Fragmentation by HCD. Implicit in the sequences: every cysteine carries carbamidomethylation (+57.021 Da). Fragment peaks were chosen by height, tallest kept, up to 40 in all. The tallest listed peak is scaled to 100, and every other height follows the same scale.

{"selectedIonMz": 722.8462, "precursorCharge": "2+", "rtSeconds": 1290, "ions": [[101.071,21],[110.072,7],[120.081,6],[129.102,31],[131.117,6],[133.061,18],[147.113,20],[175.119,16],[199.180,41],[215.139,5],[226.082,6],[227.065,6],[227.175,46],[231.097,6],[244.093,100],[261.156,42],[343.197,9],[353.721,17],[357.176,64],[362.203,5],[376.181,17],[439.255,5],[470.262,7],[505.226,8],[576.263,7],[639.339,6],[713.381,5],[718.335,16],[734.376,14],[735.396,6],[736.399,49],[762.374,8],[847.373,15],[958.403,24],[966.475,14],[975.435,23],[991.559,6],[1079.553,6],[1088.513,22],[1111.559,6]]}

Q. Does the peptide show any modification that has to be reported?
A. Yes. The peptide carries the following: deamidation on N11.

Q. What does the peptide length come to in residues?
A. A total of 13 residues.

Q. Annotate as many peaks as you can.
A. imm. Q 101.07, y1-H2O 129.10, y1 147.11, int LI-CO 199.18, b2-H2O 226.08, b2-NH3 227.07, int LI 227.18, b2 244.09, y2 261.16, b3 357.18, y3 376.18, b4 470.26, y4 505.23, y5 576.26, y7 718.34, y8 847.37, y9-NH3 958.40, y9 975.44, y10 1088.51

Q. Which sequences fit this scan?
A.
1. DQLIQEAAAEN(deam)NK | 0.90
2. DQLIQEAAAENN(deam)K | 0.10

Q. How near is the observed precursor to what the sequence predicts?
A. The mass error is -4.4 ppm, as the calculated m/z is 722.8494.

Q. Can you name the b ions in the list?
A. b2, b3 and b4.

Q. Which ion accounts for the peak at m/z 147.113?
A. m/z: 147.113 | Ion: y1 | Description: the last residue (K), charge 1+